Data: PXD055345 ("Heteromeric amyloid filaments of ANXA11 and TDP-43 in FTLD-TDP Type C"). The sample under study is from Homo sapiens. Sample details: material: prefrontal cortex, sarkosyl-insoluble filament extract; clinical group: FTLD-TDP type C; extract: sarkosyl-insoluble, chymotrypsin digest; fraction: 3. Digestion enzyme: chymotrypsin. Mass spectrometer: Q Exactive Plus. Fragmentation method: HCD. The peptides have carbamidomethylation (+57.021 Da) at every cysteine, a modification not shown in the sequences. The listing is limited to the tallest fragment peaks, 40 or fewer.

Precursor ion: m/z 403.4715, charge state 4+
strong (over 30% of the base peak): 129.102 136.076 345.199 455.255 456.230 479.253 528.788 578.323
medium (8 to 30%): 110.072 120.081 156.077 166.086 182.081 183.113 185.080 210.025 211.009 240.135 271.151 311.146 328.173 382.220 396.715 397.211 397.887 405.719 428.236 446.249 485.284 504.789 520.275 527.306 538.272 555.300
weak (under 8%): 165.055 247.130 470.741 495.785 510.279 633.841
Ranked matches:
1. RNGQVVGHVRRADF - firm, 99%
Monoisotopic mass: 1609.8550 Da | Cleavages seen: 6 of 13 | Protein: Sarcosine dehydrogenase, mitochondrial (SARDH, Q9UL12) | Residues: 844-857 | Species: Homo sapiens
Assigned peaks: 528.788 -> y9++ | 479.253 -> y8++ | 456.230 -> b4 | 578.323 -> y10++ | 120.081 -> imm(F) | 110.072 -> imm(H) | 328.173 -> b3 | 527.306 -> a5 | 271.151 -> b2 | 428.236 -> a4 | 555.300 -> b5 | 166.086 -> y1 | 156.077 -> b3-NH3++ | 520.275 -> y9-NH3++ | 538.272 -> b5-NH3 | 311.146 -> b3-NH3 | 470.741 -> y8-NH3++ | 633.841 -> y11-NH3++